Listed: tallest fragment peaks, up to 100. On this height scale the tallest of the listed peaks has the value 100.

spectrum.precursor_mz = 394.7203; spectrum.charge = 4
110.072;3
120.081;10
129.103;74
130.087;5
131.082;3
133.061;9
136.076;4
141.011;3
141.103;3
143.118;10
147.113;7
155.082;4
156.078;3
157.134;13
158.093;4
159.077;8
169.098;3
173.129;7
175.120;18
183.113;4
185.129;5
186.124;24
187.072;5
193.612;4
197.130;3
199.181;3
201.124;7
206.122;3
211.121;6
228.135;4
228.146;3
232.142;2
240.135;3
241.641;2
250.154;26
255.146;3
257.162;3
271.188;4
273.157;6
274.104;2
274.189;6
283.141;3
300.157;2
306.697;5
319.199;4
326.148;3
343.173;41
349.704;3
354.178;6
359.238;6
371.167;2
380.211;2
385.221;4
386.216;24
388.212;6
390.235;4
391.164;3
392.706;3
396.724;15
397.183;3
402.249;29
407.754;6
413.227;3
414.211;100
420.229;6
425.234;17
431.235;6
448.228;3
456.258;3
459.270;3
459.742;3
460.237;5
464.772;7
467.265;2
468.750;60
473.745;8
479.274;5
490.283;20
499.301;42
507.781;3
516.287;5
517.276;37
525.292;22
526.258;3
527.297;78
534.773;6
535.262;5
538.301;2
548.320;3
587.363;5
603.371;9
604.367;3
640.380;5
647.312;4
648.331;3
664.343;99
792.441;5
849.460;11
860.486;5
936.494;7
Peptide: ARDAILSGKFDQVR (firm, 99%)
Elemental formula: C68H114N22O21
Calculated mass: 1574.8529 Da
Intensity explained: 70%
Cleavages seen: 12 of 13
Observed mass: 1574.852 Da
Ion assignments:
b4 414.211
y5 664.343
b5 527.297
y8++ 468.750
a5 499.301
b3 343.173
y4 517.276
y3 402.249
a4 386.216
internal-GK 186.124
y9++ 525.292
y1 175.120
y7++ 425.234
y6++ 396.724
internal-AI-CO 157.134
y7 849.460
immonium F 120.081
internal-DA-CO 159.077
y8 936.494
internal-LS-CO 173.129
internal-LS 201.124
b2-NH3 211.121
internal-SGK 273.157
y6-NH3++ 388.212
internal-SGKF 420.229
y2 274.189
y9-H2O++ 516.287
internal-AI 185.129
y8-NH3++ 460.237
internal-DA 187.072
b6 640.380
y6 792.441
internal-LS-H2O 183.113
y5-NH3 647.312
y1-NH3 158.093
internal-QV 228.135
y3-NH3 385.221
b5-H2O++ 255.146
b2 228.146
b4-NH3 397.183
internal-FDQ 391.164
internal-RDAI 456.258
y8-H2O++ 459.742
y2-NH3 257.162
b3-NH3 326.148
internal-DAI 300.157

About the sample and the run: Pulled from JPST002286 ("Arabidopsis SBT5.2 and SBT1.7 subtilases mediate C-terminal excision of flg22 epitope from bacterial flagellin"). Sample conditions: organism: Arabidopsis thaliana; strain: Columbia; material: submerged culture medium; genotype: wild type; medium: B5 liquid medium with 1% sucrose; extract: Lys-C/trypsin digest. The peptides result from digestion with trypsin. Measured on Q Exactive (HCD).